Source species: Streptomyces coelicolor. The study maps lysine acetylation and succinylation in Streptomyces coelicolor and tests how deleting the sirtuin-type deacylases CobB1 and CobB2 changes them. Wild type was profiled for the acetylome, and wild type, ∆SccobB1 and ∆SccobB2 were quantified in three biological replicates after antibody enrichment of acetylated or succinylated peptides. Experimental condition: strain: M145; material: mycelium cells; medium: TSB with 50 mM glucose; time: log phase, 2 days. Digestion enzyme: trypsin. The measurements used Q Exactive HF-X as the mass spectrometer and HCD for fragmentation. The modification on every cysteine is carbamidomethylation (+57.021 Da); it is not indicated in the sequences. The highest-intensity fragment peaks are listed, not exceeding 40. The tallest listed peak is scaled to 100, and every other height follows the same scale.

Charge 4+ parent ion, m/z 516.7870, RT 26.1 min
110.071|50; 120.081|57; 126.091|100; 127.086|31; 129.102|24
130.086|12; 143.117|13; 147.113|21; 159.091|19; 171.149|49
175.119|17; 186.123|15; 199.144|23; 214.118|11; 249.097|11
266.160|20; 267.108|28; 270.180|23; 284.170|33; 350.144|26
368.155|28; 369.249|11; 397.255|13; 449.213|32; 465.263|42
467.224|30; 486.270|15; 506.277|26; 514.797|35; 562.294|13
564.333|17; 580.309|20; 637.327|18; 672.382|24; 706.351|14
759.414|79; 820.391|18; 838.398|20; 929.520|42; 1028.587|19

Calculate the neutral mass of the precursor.
2063.119 Da; that is (m/z − 1.00728) times 4.

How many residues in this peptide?
Residues: 19.

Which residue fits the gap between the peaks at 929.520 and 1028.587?
They sit 99.067 apart, and that matches valine (V) (residue mass 99.068).

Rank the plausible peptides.
EHTVIGSNVVVK(ac)SGAFLHK - 99%

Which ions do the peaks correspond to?
126.091 is immonium K(ac)-NH3; 759.414 is y7; 120.081 is immonium F; 110.071 is immonium H; 171.149 is int VV-CO; 465.263 is y8²⁺; 929.520 is y8; 514.797 is y9²⁺; 284.170 is y2; 449.213 is b4-H2O; 467.224 is b4; 267.108 is b2; 368.155 is b3; 350.144 is b3-H2O; 129.102 is y1-H2O; 672.382 is y6; 270.180 is int VK(ac); 199.144 is int VV; 147.113 is y1; 580.309 is b5; 838.398 is b8; 266.160 is y2-H2O; 1028.587 is y9; 637.327 is b6; 820.391 is b8-H2O; 564.333 is y10²⁺; 186.123 is int NV-CO; 706.351 is b7-H2O; 143.117 is immonium K(ac); 397.255 is y3; 562.294 is b5-H2O; 130.086 is y1-NH3; 369.249 is int VVK(ac); 214.118 is int NV; 249.097 is b2-H2O

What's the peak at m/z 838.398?
mz=838.398; ion=b8; description=the first 8 residues (EHTVIGSN), charge 1+

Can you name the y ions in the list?
y1, y2, y3, y6, y7, y8, y9 and y10.